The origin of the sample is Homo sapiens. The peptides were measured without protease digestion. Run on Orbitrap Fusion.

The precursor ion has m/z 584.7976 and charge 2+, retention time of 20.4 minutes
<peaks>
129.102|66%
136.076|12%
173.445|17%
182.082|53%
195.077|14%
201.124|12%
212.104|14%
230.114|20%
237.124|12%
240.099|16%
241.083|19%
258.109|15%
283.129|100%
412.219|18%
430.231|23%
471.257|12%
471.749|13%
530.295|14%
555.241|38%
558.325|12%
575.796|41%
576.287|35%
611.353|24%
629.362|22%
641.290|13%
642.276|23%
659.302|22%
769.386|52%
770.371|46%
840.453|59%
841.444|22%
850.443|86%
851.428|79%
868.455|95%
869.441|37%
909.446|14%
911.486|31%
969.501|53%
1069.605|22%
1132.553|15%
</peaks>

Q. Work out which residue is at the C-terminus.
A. Tyrosine (Y).

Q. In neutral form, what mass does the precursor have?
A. It comes to 1167.581 Da, via (m/z − 1.00728) × 2.

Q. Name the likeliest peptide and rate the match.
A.
1) QEAKDSKVTY | almost certain

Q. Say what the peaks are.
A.
| m/z | ion |
|---|---|
| 136.076 | imm(Y) |
| 182.082 | y(1) |
| 201.124 | internal VT |
| 230.114 | a(2) |
| 240.099 | b(2)-H2O |
| 241.083 | b(2)-NH3 |
| 258.109 | b(2) |
| 283.129 | y(2) |
| 412.219 | y(7)-NH3^2 |
| 430.231 | internal DSKV |
| 555.241 | b(5)-NH3 |
| 575.796 | p-H2O^2 |
| 576.287 | p-NH3^2 |
| 641.290 | b(6)-H2O |
| 642.276 | b(6)-NH3 |
| 659.302 | b(6) |
| 769.386 | b(7)-H2O |
| 770.371 | b(7)-NH3 |
| 840.453 | y(7) |
| 868.455 | b(8)-H2O |
| 869.441 | b(8)-NH3 |
| 911.486 | y(8) |
| 969.501 | b(9)-H2O |